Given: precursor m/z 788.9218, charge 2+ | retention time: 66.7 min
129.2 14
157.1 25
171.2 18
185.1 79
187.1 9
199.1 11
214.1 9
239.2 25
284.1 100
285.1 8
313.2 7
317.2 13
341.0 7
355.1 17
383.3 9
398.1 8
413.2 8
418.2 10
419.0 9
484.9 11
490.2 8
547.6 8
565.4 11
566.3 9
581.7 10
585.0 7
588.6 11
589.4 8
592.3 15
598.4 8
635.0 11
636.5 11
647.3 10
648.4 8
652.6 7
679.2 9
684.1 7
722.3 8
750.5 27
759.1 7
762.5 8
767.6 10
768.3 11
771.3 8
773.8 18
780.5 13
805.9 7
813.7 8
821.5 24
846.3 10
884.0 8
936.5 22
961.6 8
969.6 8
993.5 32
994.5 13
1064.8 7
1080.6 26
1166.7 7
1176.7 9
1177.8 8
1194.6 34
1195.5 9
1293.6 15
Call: ALVVNSGN[Deamidated]ANAFTGLK
Probability correct: 98%
Runners-up: n/a
Formula: C69H113N19O23
Intensity explained: 51%
Bonds covered: 12 of 15
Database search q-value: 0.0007
Source protein: Arginine biosynthesis bifunctional protein ArgJ (argJ, A0AAX3WFL6)
Stretches of unproven order: A1-L2, G14-K16
Labelled peaks: b3+ 284.1, b2+ 185.1, y12+ 1194.6, y10+ 993.5, y7+ 750.5, y11+ 1080.6, a2+ 157.1, y8+ 821.5, y9+ 936.5, y13+ 1293.6, y1-H2O+ 129.2, y3+ 317.2, y6+ 636.5, y5+ 565.4, y4+ 418.2, y13++ 647.3, y12+ iso1 1195.5, b4+ 383.3

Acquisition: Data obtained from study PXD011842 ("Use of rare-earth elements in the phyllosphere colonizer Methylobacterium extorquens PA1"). The sample comes from Methylorubrum extorquens PA1. Recorded for this sample: strain: PA1; material: bacterial cells. The peptides come from proteins digested with trypsin. Peptides were fragmented with HCD and the spectra were recorded on Orbitrap Fusion. Fragment masses are of low resolution, good to about 0.5 m/z.